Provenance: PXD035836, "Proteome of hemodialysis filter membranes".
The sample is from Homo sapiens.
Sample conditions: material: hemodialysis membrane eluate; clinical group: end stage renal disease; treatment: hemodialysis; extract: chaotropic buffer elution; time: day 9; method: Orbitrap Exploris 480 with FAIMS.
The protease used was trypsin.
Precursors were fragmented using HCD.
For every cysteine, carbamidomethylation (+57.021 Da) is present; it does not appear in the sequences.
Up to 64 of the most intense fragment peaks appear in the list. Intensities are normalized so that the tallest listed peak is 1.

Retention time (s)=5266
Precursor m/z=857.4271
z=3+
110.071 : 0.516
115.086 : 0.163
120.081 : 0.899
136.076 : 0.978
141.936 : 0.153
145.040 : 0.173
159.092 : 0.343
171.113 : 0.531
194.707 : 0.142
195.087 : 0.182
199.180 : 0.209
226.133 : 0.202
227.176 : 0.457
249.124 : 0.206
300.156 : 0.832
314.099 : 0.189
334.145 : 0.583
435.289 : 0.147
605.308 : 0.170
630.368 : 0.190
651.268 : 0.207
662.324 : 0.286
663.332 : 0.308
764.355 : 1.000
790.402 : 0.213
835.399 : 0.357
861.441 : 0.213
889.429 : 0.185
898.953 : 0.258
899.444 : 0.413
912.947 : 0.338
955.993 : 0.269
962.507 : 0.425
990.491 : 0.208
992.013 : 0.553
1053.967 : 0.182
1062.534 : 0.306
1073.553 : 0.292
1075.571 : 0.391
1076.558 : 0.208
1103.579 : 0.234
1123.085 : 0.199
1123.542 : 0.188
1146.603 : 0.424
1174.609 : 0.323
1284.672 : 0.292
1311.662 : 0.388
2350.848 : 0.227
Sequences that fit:
1) LGEFWLGNDNIHALT[Formyl]AQGTSELR: 30%
Measured neutral mass: 2569.259 Da
Fragment matches: 120.081 (imm. F) | 300.156 (b3) | 171.113 (b2) | 110.071 (imm. H) | 899.444 (b8-H2O) | 1311.662 (y12) | 159.092 (imm. W) | 912.947 (y17++) | 1174.609 (y11) | 1062.534 (y19++) | 1103.579 (y10) | 861.441 (y8) | 790.402 (y7) | 990.491 (y9)